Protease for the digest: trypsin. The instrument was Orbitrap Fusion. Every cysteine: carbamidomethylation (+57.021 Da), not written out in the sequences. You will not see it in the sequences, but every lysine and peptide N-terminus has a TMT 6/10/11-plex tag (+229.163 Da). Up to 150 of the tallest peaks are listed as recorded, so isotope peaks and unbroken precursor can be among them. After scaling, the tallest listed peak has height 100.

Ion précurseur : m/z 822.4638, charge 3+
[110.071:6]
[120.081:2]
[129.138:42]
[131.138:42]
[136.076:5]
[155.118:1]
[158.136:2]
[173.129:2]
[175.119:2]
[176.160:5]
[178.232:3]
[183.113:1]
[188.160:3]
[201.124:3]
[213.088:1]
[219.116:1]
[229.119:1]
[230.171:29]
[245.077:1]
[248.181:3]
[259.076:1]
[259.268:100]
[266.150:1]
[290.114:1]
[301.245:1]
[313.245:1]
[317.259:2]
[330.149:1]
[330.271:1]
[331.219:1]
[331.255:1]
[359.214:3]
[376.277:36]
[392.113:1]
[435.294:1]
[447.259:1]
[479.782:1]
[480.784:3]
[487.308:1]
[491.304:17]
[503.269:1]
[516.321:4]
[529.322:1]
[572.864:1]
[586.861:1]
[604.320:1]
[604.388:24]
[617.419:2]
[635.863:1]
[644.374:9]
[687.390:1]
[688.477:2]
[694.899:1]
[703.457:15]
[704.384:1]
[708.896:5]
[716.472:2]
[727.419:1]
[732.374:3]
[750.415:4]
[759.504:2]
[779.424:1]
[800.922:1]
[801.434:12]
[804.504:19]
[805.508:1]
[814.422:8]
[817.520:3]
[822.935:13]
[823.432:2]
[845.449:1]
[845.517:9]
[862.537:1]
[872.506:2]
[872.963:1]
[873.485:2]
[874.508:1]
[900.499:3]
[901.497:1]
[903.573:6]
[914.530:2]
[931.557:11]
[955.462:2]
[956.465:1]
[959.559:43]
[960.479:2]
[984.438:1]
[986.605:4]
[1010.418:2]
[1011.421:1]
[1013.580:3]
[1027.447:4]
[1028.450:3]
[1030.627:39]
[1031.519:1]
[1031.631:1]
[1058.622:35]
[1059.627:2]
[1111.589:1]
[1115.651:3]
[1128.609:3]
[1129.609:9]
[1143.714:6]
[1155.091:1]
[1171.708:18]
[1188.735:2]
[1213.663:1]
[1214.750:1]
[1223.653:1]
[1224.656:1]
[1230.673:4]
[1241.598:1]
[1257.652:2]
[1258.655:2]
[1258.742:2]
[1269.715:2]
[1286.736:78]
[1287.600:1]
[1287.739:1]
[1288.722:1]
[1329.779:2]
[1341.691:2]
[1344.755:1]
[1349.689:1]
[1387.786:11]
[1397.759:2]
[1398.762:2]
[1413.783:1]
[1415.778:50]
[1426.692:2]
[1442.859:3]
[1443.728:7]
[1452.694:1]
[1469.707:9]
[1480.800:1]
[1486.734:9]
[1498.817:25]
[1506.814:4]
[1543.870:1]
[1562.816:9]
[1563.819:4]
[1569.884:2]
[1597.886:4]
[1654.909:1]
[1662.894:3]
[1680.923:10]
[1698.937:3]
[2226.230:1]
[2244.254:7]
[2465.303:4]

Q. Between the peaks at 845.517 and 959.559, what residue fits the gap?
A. gap=114.042; residue=asparagine (N); residue mass=114.043

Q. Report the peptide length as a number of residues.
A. Its length is 15 residues.

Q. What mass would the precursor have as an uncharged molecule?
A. That works out to 2464.370 Da: (m/z − 1.00728) × 3.

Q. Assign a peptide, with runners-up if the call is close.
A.
#1 EKENVIDEM[+15.9949]VTVLDK	near certain

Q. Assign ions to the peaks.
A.
reporter ion 129.138
reporter ion 131.138
int. VT-CO 173.129
int. VT-H2O 183.113
int. VT 201.124
int. ID 229.119
intact tag 230.171
int. DE 245.077
a1 331.219
b1 359.214
y1 376.277
int. DEM[+15.9949] 392.113
int. KE 487.308
y2 491.304
y3 604.388
a2 688.477
y4 703.457
y10++ 704.384
b2 716.472
y5 804.504
y5 iso1 805.508
a3 817.520
b3 845.517
b11-H2O++ 872.963
y6 903.573
a4 931.557
b4 959.559
y7-CH4SO 986.605
a5 1030.627
a5 iso1 1031.631
b5 1058.622
b5 iso1 1059.627
y8-CH4SO 1115.651
a6 1143.714
b6 1171.708
y9-CH4SO 1230.673
a7 1258.742
b7-NH3 1269.715
b7 1286.736
b7 iso1 1287.739
a8 1387.786
b8-H2O 1397.759
b8-H2O iso1 1398.762
b8 1415.778
b9-CH4SO 1498.817
b9 1562.816
b9 iso1 1563.819
b10-CH4SO 1597.886
b11-CH4SO 1698.937

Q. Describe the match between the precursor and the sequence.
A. Expected m/z 822.4641; deviation -0.3 ppm.

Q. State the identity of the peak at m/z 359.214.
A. The ion b1 gives the peak at m/z 359.214; it corresponds to the first residue (E), charge 1+.

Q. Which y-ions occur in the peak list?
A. y1, y2, y3, y4, y5, y6 and y10.

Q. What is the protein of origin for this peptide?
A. PTS system fructose-specific EIIABC component (fruA, P71012), residues 20 to 34.